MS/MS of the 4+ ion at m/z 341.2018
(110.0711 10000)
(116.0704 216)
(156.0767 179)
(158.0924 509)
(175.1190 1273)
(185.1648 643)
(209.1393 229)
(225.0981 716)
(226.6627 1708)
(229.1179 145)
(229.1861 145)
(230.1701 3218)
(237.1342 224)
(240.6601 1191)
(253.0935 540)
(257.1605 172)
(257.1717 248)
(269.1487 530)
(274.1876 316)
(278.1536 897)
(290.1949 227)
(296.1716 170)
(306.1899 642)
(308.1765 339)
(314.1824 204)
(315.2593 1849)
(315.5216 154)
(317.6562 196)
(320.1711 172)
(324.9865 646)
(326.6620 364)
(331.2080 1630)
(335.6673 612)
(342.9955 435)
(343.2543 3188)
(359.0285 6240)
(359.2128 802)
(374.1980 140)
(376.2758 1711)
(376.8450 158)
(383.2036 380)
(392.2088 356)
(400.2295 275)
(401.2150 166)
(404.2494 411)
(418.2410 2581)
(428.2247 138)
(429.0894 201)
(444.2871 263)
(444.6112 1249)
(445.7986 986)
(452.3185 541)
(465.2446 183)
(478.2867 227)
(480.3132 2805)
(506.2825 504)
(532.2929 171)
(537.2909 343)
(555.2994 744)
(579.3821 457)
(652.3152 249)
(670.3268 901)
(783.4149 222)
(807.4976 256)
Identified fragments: {"H immonium": 110.0711, "intact tag": 230.1701, "b1": 343.2543, "b2": 480.3132, "y4": 418.2410, "a1": 315.2593, "y3": 331.2080, "y1": 175.1190, "b2++": 240.6601, "y6": 670.3268, "y5++": 278.1536, "y5": 555.2994, "int HS": 225.0981, "y6++": 335.6673, "a2": 452.3185, "int DH": 253.0935, "y5-H2O++": 269.1487, "y1-NH3": 158.0924, "b3": 579.3821, "b5++": 404.2494, "y7-H2O++": 383.2036, "y6-H2O++": 326.6620, "y7++": 392.2088, "y5-H2O": 537.2909, "y2": 274.1876, "y4-H2O": 400.2295, "b5": 807.4976, "y6-H2O": 652.3152, "int HV-CO": 209.1393, "b3++": 290.1949, "int HV": 237.1342, "y7": 783.4149, "y3-NH3": 314.1824, "int HVID": 465.2446, "y2-NH3": 257.1605, "y4-NH3": 401.2150, "b6+++": 315.5216, "int ID": 229.1179}
Peptide call: [TMT6plex]-IHVIDHSGVR
Est. probability: 99%
Next best: none close
Formula: C57[13C]4H101N18[15N]O16; Calculated mass: 1360.7778 Da; Explained intensity: 68%; Bonds covered: 9 of 9; Protein match: Tubulin-folding cofactor B (Tbcb, Q1RP74); Location: 85-94; Species: Rattus norvegicus; Precursor neutral mass: 1360.778 Da; Order taken from the database: none

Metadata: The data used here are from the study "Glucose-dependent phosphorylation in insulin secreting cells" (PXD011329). The sample was prepared from Rattus norvegicus. Experimental condition: strain: INS-1E; material: cell lysate; medium: Krebs-Ringer bicarbonate HEPES buffer; multiplexed conditions: high glucose 16.7 mM and low glucose 2.5 mM at 5, 30 and 60 min. Digestion was done with trypsin. Instrument of acquisition: LTQ Orbitrap Elite.